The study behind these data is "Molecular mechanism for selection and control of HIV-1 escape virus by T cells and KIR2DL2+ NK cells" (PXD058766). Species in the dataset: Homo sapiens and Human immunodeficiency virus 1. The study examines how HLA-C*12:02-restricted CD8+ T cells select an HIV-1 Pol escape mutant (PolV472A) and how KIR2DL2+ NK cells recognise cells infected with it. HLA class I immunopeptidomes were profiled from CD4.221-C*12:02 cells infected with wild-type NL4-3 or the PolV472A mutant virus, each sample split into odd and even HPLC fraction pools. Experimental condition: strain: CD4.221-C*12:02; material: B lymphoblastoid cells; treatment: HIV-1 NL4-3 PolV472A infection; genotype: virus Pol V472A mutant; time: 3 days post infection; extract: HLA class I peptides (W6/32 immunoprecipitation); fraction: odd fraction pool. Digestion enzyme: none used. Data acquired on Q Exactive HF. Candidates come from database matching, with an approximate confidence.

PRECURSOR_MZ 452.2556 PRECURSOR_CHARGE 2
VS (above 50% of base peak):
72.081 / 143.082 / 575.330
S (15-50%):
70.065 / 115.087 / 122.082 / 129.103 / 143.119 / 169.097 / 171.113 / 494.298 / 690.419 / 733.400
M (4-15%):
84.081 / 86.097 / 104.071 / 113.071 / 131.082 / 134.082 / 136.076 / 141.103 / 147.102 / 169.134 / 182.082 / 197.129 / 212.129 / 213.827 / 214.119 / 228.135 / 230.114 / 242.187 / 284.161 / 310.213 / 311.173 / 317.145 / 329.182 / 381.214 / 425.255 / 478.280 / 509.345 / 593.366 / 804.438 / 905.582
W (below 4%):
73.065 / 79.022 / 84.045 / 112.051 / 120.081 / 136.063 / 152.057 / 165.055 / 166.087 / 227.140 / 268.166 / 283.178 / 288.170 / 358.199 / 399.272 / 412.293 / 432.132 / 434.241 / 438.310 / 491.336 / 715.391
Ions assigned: 70.065 is P immonium; 72.081 is V immonium; 120.081 is F immonium; 143.119 is a2; 166.087 is y1; 171.113 is b2; 228.135 is b3; 230.114 is int(AGT); 288.170 is y5^2; 311.173 is b4-H2O; 329.182 is b4; 358.199 is y7-H2O^2; 478.280 is y4; 575.330 is y5; 715.391 is y7-H2O; 733.400 is y7; 804.438 is y8
Candidate: VAGTPGRVF
Reliability: 0.99
Theoretical neutral mass: 902.4974 Da; Error: -0.8 ppm; Matched intensity: 47%; Cleavages seen: 6 of 8; Protein match: Eukaryotic initiation factor 4A-III (EIF4A3, P38919); Position in protein: 160-168; Species: Homo sapiens; Observed mass: 902.497 Da; Order taken from the database: G6-V8